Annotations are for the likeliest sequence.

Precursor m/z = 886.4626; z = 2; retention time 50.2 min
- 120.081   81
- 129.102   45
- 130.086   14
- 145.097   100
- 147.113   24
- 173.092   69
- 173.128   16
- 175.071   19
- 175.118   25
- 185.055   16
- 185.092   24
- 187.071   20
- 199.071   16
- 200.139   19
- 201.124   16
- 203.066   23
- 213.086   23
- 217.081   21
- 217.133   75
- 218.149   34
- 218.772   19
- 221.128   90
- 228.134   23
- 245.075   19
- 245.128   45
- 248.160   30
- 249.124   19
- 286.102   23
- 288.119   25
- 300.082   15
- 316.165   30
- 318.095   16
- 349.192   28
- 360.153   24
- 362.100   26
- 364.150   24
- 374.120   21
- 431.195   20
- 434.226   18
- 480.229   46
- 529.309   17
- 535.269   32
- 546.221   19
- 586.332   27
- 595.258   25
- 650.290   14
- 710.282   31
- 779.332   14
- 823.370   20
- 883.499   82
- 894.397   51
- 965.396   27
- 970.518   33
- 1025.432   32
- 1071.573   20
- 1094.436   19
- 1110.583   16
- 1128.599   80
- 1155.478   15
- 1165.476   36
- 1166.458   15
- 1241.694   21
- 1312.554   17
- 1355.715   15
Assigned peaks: y1 175.118 | y5 529.309 | y6 586.332 | y9 883.499 | y10 970.518 | y11 1071.573 | y12 1128.599 | y13 1241.694 | y14 1355.715 | b2 217.081 | y2-NH3 245.128 | y12-H2O 1110.583 | b2-H2O 199.071 | b3-H2O 286.102
Leading candidate: ESSLNLGTSPSLGPIGSR, 99%
Theoretical neutral mass: 1770.9112 Da
Explained intensity: 23%
Bond coverage: 10 of 17
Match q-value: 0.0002
Measured neutral mass: 1770.911 Da
Residues the ladder does not order: E1-S2, S3-L4, P10-L12, P14-S17
Likely also present: TADSDEEMALDDMMAK, 2+, precursor 886.85. Ions: y1 147.113 | b2 173.092 | y2 218.149 | b3 288.119 | y3 349.192 | y4 480.229 | y5 595.258 | y6 710.282 | y7 823.370

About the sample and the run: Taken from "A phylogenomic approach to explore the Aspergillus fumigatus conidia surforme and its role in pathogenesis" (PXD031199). The sample: material: conidial surface peptides (trypsin shaving); medium: potato dextrose agar. The protease used was trypsin. Measurements were performed with Q Exactive HF as the instrument.